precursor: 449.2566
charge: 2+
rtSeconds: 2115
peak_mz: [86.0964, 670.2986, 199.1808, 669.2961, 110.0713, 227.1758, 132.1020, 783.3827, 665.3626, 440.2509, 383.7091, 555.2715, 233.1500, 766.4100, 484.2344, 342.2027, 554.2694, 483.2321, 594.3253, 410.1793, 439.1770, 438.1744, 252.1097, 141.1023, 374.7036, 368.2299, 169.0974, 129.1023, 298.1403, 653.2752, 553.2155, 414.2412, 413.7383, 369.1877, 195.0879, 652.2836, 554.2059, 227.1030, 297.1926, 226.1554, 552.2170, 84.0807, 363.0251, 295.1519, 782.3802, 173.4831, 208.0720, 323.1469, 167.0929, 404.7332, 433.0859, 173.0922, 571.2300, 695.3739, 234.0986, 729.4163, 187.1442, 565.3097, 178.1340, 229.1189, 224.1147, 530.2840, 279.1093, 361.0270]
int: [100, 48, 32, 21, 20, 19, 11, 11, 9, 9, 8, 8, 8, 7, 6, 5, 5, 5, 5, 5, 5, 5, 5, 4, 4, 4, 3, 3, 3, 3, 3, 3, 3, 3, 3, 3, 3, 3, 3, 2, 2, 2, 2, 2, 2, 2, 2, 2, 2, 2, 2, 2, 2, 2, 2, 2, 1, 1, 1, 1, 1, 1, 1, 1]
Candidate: APKAPEATL
Probability correct: 99%
Modified residues: none | Elemental formula: C40H68N10O13 | Calculated mass: 896.4967 Da | Mass error: +2.1 ppm | Bonds covered: 7 of 8 | Source protein: Nuclear receptor subfamily 0 group B member 1 (NR0B1, P51843) | Taxon: Homo sapiens | Neutral mass: 896.499 Da
Matched peaks: 84.0807 (imm(K-NH3)); 86.0964 (imm(L/I)); 132.1020 (y1+); 141.1023 (a2+); 169.0974 (b2+); 173.0922 (internal-AT); 226.1554 (internal-PK); 227.1030 (internal-PE); 233.1500 (y2+); 297.1926 (b3+); 298.1403 (internal-APE); 368.2299 (b4+); 374.7036 (b8-H2O++); 383.7091 (b8++); 404.7332 (y8-H2O++); 413.7383 (y8++); 414.2412 (y8++ 13C); 440.2509 (p-H2O++); 530.2840 (y5+); 594.3253 (b6+); 665.3626 (b7+); 729.4163 (y7+); 766.4100 (b8+)
Probable co-eluting peptide: ILDAGGHNV, 2+, precursor 448.24. Ions: 227.1758 (b2+); 342.2027 (b3+); 369.1877 (y3+); 483.2321 (y5+); 554.2694 (y6+); 669.2961 (y7+); 782.3802 (y8+)

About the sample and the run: Sample: Homo sapiens. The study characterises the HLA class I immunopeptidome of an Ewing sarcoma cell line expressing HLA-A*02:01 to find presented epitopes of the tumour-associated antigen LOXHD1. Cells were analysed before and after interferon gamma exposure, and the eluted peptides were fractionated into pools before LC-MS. Experimental condition: run type: fraction series; strain: SK-N-MC expressing HLA-A*02:01; material: cells; health: Ewing sarcoma; treatment: interferon gamma; dose: 100 IU/mL; time: 24 h; extract: HLA class I peptides (bb7.2 immunoprecipitation); fraction: 2. Measurement was carried out with no protease digestion. The peptide ions were fragmented by HCD; the mass spectrometer was Orbitrap Fusion.